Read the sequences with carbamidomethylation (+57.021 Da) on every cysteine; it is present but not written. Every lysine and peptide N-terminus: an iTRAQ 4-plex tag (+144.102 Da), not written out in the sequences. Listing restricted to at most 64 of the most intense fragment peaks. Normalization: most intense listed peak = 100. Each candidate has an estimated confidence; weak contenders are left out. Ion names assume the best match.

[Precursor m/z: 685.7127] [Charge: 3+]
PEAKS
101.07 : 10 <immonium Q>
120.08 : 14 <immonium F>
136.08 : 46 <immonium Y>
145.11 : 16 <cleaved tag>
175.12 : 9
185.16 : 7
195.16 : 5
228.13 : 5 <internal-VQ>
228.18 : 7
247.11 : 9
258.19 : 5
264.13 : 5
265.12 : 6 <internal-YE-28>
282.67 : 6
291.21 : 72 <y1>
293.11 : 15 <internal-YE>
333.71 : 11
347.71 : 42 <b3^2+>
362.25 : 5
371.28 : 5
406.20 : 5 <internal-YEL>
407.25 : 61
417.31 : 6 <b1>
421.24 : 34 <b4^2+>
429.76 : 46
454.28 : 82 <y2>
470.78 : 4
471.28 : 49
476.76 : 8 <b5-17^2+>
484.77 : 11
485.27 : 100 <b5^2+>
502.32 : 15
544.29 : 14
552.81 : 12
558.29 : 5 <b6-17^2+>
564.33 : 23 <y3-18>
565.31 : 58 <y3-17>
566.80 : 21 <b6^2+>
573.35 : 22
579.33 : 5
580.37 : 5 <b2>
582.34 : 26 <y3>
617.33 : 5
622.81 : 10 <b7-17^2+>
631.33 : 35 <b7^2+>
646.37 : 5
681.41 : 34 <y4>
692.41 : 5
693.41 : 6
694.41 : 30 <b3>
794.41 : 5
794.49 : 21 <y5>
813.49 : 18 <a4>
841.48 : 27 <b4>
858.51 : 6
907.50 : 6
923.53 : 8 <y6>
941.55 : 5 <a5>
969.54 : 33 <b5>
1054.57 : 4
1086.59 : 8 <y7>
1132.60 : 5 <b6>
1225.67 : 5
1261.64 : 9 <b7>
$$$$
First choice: KYNFQYELVQYK - 99%
PTMs: only the fixed ones
Formula: C90[13C]9H147N20[15N]3O24
Monoisotopic mass: 2054.1202 Da
Precursor mass error: -1.9 ppm
Bond coverage: 11 of 11
Source protein: UDP-glucose:glycoprotein glucosyltransferase 1 (Uggt1, Q6P5E4)
Protein positions: 1309-1320
Taxon: Mus musculus
Measured neutral mass: 2054.116 Da
Order taken from the database: none

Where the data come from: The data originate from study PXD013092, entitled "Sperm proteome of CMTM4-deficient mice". The sample was taken from Mus musculus. Conditions of this sample: material: sperm; itraq mix: Cmtm4 knockout and wild type. The protein sample was treated with trypsin for digestion. MS used: Q Exactive.